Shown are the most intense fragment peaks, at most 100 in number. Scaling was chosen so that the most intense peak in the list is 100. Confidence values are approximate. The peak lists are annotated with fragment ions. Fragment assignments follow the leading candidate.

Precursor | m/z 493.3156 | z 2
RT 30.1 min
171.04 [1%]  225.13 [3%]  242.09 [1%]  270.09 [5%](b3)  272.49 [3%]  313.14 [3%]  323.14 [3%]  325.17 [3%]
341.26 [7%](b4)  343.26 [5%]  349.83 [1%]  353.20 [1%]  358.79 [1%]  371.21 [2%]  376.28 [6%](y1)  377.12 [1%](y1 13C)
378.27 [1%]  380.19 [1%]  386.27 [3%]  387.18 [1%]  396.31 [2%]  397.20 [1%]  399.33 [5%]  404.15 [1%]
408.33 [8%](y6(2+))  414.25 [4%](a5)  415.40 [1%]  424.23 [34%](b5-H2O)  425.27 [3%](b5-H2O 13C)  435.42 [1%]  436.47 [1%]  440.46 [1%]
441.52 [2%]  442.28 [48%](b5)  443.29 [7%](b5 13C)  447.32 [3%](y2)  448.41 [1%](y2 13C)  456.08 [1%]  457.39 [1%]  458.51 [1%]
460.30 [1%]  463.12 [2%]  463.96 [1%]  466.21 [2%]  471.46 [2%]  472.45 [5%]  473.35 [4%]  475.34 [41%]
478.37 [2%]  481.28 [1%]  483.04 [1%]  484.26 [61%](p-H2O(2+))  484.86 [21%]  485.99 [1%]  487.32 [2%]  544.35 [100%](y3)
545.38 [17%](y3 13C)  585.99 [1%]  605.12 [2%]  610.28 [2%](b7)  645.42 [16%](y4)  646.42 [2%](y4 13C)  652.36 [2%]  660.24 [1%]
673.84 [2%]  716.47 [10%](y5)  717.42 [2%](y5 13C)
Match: VAVATPAK(tmt)
How sure: almost certain, 99%
Other possibilities: none
Precursor error: -0.4 ppm | Bonds covered: 6 of 7 | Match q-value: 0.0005 | Protein match: Nucleolin (NCL, P19338) | Residues the ladder does not order: V1-A2

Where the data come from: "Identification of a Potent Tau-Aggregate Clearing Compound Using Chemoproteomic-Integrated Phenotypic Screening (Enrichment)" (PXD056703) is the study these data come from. Material from Homo sapiens was analysed. Experimental condition: strain: SH-SY5Y; material: cell lysate; extract: streptavidin enrichment of probe-labelled proteins. The proteins had been digested by trypsin. The instrument was Orbitrap Fusion Lumos, and the fragmentation method was CID. The fragment scans are low resolution (about ±0.5 m/z).